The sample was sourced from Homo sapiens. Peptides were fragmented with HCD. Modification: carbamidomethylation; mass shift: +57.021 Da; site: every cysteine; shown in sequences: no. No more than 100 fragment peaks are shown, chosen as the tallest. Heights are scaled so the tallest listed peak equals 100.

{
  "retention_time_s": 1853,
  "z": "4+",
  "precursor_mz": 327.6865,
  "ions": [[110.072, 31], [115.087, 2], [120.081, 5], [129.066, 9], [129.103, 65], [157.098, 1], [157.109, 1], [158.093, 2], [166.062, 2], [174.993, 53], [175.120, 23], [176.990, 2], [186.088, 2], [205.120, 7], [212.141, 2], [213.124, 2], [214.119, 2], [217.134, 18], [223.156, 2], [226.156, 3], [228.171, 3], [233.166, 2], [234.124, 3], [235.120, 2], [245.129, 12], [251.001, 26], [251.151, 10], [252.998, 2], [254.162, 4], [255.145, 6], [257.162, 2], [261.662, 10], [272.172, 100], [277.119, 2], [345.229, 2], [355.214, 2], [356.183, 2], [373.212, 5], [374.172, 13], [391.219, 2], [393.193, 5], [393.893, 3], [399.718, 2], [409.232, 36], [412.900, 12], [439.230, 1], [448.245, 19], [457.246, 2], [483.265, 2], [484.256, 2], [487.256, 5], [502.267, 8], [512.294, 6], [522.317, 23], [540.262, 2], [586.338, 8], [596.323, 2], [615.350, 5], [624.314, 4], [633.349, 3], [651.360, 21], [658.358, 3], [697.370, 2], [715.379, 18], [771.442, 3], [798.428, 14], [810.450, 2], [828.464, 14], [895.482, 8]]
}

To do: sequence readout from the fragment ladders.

A precursor at m/z 327.6865 with charge 4+ means a neutral mass of 1306.717 Da.

y series read C-terminus first; origin at water plus a proton (19.018):
y1 175.120: +156.102 = R
y2 272.172: +97.052 = P
y3 409.232: +137.060 = H
y4 522.317: +113.085 = L/I
y5 651.360: +129.043 = E
y6 798.428: +147.068 = F
y7 895.482: +97.054 = P
MH+ - last y ion: 412.24 = residues left unassigned

Stepping through the b ions from the N-terminus, beginning from a proton (1.007):
b(n) 129.066: +128.059 = tentatively Q, or A + G, order unknown
b(n) 186.088: +57.022 = G

Between the cleavages of b 186.088 and y 895.482, by the precursor mass: 227.16 = tentatively K + V, order unknown

Combined: [128.059]G[227.16]PFELHPR. These steps give only the mass of each gap. L stands for leucine or isoleucine, which have the same mass.

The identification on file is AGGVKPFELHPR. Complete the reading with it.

128.059 = AG (calculated 128.059)
227.16 = VK (calculated 227.163)
Calculated mass 1306.715 Da; observed 1306.717 Da.

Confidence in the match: 99%
Labelled peaks:
mz,ion
175.12,y1
272.17,y2
409.23,y3
205.12,y3 2+
522.32,y4
261.66,y4 2+
651.36,y5
798.43,y6
399.72,y6 2+
895.48,y7
448.25,y7 2+
512.29,y8 2+
393.89,y10 3+
412.90,y11 3+
129.07,b2
186.09,b3
157.11,y1-H2O
254.16,y2-H2O
255.15,y2-NH3
391.22,y3-H2O
633.35,y5-H2O
158.09,a3
129.10,internal-GV-CO
157.10,internal-GV
214.12,internal-GGV
217.13,internal-PF-CO
223.16,internal-LH-CO
226.16,internal-KP
228.17,internal-VK
235.12,internal-HP
245.13,internal-PF
251.15,internal-LH
277.12,internal-FE
374.17,internal-PFE
487.26,internal-PFEL
502.27,internal-KPFE
624.31,internal-PFELH
110.07,imm H
120.08,imm F